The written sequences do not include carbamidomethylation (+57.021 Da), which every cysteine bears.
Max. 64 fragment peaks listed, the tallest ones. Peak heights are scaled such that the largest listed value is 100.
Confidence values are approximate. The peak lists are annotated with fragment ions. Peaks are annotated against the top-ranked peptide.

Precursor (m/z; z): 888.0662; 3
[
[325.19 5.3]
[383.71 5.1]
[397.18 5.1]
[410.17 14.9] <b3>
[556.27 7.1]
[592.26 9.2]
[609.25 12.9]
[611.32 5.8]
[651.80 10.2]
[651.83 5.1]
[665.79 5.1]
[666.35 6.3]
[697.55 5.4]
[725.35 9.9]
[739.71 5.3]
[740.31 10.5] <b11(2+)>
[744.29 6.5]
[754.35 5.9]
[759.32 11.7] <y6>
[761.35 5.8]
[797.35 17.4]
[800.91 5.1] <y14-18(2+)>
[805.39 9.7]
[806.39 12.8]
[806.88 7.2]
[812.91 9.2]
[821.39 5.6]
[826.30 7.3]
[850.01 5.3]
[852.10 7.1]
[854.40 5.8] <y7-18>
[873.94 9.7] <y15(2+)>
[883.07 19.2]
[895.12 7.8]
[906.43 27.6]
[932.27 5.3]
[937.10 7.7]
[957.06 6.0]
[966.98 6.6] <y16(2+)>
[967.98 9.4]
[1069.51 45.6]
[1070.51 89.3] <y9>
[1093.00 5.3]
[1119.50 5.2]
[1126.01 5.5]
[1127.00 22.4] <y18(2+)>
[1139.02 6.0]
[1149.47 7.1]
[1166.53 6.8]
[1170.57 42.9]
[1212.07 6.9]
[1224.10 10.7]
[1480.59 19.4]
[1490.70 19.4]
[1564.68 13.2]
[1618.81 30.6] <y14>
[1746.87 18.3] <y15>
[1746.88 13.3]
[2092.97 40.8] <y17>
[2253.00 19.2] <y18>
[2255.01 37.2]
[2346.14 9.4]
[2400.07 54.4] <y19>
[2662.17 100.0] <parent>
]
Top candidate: DFFCCWQGLHQIPTLDTCAHR [90%]
Modified residues: only the fixed ones
Chemical formula: C116H168N34O33S3
Precursor error: +3.5 ppm
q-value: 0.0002
Neutral mass: 2661.177 Da
Residues the ladder does not order: D1-F2, G8-Q11, P13-L15, D16-R21

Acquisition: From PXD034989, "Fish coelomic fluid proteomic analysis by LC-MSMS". Protease for the digest: trypsin. Instrument used: timsTOF Pro.